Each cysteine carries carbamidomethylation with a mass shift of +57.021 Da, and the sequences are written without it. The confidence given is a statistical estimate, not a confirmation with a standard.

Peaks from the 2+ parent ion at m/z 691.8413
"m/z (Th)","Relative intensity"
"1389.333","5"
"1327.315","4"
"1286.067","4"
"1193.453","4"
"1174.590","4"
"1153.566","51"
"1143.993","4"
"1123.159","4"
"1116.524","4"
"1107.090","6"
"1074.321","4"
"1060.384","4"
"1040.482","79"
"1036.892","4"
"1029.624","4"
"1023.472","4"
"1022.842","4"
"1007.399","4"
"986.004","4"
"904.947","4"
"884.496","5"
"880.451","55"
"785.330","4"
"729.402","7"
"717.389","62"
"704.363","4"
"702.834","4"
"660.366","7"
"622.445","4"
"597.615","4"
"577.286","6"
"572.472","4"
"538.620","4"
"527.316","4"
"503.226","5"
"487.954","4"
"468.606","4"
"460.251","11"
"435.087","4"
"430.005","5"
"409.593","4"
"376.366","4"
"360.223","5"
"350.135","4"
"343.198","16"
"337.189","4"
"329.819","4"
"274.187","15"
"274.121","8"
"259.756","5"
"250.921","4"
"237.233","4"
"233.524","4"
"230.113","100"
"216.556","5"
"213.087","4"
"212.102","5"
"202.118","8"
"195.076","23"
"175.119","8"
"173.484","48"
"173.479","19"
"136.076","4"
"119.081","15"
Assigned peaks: 175.119 is y1+, 274.187 is y2+, 460.251 is y4+, 660.366 is y6+, 717.389 is y7+, 880.451 is y8+, 1040.482 is y9+, 1153.566 is y10+, 577.286 is y10++, 230.113 is b2+, 343.198 is b3+, 503.226 is b4+, 212.102 is b2-H2O+, 213.087 is b2-NH3+, 202.118 is a2+, 274.121 is internal IC, 136.076 is imm Y
Peptide candidates:
1) TQICYGSIGEVR, probability 99%
Modifications: only the fixed ones; Error: +1.5 ppm; Explained intensity: 61%; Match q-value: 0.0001; Neutral mass: 1381.668 Da; Stretches of unproven order: T1-Q2, S7-I8, G9-E10

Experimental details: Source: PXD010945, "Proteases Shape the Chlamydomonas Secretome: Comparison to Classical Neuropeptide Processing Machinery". In terms of species, the sample is from Chlamydomonas reinhardtii. Soluble mating secretome separated by SDS-PAGE, gel slices in-gel digested with trypsin; nanoUPLC C18 reversed-phase, 3-35% acetonitrile gradient, Orbitrap Fusion DDA; Mascot search. Conditions of this sample: material: soluble secretome of mating gametes; extract: SDS-PAGE gel slice, tryptic digest. enzyme=trypsin. The instrument in this experiment was Orbitrap Fusion; ions were fragmented by HCD.